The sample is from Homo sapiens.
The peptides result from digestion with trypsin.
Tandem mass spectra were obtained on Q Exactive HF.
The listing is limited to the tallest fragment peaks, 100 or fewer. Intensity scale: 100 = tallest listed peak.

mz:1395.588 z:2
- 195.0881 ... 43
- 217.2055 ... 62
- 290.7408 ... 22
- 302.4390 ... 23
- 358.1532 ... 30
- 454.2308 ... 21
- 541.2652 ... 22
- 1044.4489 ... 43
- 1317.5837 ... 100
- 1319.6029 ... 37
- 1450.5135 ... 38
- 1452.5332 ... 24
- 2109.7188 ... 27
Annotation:
b(2) 195.09
b(3) 358.15
y(4) 454.23
y(5) 541.27
y(11) 1044.45
Possible sequences: {"GHYESGSGQTSGFGQHESGSGQSSGYSK": "60%"}
Neutral mass: 2789.161 Da